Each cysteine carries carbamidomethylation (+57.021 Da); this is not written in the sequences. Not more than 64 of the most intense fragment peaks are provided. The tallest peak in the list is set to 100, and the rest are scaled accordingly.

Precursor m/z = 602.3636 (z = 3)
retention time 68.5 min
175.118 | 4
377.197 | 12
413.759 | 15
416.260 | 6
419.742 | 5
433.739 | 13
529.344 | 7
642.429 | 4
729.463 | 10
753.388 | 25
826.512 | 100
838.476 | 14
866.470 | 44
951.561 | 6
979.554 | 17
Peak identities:
y1+ 175.118
y4+ 416.260
y5+ 529.344
y6+ 642.429
y7+ 729.463
y8+ 826.512
y8++ 413.759
b6+ 753.388
b6++ 377.197
b7+ 866.470
b7++ 433.739
b8+ 979.554
a7+ 838.476
a8+ 951.561
Assignment: IERPEQLIPSLLAGLR [almost certain]
Molecular formula: C81H141N23O23; Error: +6.6 ppm; Explained intensity: 98%; Bonds covered: 8 of 15; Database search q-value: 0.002

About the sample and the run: Proteolysis: trypsin. Which instrument? Q Exactive HF.